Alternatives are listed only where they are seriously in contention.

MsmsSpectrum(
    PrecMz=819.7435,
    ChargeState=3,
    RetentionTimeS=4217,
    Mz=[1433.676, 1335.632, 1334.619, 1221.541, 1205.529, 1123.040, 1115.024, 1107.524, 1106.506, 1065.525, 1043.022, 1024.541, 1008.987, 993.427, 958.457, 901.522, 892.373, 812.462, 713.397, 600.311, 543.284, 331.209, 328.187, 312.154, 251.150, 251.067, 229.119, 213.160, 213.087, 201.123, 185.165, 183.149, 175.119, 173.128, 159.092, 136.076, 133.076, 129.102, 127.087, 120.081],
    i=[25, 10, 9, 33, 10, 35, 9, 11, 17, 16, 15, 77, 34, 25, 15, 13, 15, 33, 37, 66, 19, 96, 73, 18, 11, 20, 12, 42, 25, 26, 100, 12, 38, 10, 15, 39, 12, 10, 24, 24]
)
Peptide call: VLDITSFREQEDPDVLGPDGVR (high)
Modified residues: none; Calculated monoisotopic mass: 2456.2183 Da; Precursor mass error: -3.9 ppm; Backbone bonds with an ion: 11 of 21; Protein's organism: Salpingoeca rosetta
Labelled peaks: 185.165 (a2+), 331.209 (y3+), 1024.541 (y10+), 328.187 (b3+), 600.311 (y6+), 213.160 (b2+), 175.119 (y1+), 713.397 (y7+), 1123.040 (y20++), 1008.987 (y18++), 812.462 (y8+), 201.123 (int LD-CO), 213.087 (int DP), 120.081 (imm F), 543.284 (y5+), 312.154 (int PDV), 1065.525 (y19++), 958.457 (y17++), 229.119 (int LD)

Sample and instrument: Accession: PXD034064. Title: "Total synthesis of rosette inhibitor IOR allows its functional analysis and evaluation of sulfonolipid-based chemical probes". Protein digestion was performed with trypsin.